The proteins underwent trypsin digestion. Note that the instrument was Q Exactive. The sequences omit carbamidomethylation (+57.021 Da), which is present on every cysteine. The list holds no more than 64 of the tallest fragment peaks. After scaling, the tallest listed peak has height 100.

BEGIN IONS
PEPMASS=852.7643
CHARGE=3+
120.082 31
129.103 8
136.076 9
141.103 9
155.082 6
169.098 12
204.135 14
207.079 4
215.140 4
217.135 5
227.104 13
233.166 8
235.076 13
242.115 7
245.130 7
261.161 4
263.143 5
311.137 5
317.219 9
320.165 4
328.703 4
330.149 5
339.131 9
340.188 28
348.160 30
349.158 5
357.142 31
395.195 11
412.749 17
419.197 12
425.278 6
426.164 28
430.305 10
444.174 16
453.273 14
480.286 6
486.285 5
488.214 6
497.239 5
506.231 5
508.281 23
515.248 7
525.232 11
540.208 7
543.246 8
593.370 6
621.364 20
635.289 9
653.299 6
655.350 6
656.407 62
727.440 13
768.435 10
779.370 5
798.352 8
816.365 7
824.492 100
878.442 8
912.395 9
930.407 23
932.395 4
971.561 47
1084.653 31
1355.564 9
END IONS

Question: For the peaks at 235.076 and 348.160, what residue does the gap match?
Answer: The gap comes to 113.084. The residue that fits is leucine or isoleucine (L/I), residue mass 113.084.

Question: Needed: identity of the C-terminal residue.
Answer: It is lysine (K).

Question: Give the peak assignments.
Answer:
120.08 F immonium
129.10 y1-H2O
136.08 Y immonium
141.10 internal PA-CO
155.08 internal PG
169.10 internal PA
204.14 y2
207.08 a2
217.14 internal FP-CO
227.10 internal PE
233.17 internal IF-CO
235.08 b2
242.12 internal PGS
245.13 internal FP
261.16 internal IF
317.22 y3
320.17 a3
328.70 y6++
330.15 b3-H2O
340.19 internal PEL
348.16 b3
357.14 internal PGSD
395.20 internal PAPE
412.75 y8++
419.20 b4
430.31 y4
444.17 internal PGSDS
453.27 internal PELI
486.29 y9++
488.21 b5-H2O
506.23 b5
508.28 internal PAPEL
543.25 internal PGSDSV
621.36 internal PAPELI
635.29 b6-H2O
653.30 b6
656.41 y6
727.44 y7
798.35 b7-H2O
816.37 b7
824.49 y8
912.40 b8-H2O
930.41 b8
971.56 y9
1084.65 y10
1355.56 b13-H2O

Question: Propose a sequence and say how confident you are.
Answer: M(+15.99)SIASFYNPGSDSVIFPAPELIGK [very strong, 99%]

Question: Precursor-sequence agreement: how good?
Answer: The calculated m/z comes out at 852.7612, for an error of +3.6 ppm.

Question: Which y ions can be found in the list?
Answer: y2, y3, y4, y6, y7, y8, y9 and y10.

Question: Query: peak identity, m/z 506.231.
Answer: The ion b5 accounts for m/z 506.231: the first 5 residues (MSIAS), charge 1+.

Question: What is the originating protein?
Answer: 1-aminocyclopropane-1-carboxylate oxidase 4 (ACO4, Q06588), residues 246 to 269.